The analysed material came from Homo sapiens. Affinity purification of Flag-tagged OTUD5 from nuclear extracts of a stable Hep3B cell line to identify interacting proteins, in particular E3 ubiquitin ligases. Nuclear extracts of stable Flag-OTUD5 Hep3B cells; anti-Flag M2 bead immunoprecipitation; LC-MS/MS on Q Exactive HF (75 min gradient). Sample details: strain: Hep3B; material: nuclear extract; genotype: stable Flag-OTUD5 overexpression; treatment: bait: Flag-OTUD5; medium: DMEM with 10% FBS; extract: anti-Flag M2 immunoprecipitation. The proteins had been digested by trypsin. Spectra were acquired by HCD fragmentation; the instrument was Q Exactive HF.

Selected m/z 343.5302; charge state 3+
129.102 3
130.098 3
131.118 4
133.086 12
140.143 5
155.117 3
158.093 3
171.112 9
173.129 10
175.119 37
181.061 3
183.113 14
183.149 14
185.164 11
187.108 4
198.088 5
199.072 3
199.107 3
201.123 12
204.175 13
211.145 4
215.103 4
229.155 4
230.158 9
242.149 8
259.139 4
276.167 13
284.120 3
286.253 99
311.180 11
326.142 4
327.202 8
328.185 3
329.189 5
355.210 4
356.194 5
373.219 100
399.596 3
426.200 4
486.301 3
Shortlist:
1. VDLQSLPTR [99%]
Precursor mass error: +2.5 ppm; Share of listed intensity explained: 39%; Bonds covered: 6 of 8; Organism: Homo sapiens; Measured neutral mass: 1027.569 Da
Peak labels:
m/z 175.12: y1
m/z 276.17: y2
m/z 373.22: y3
m/z 486.30: y4
m/z 215.10: b2
m/z 328.19: b3
m/z 158.09: y1-17
m/z 259.14: y2-17
m/z 355.21: y3-18
m/z 356.19: y3-17
m/z 187.11: a2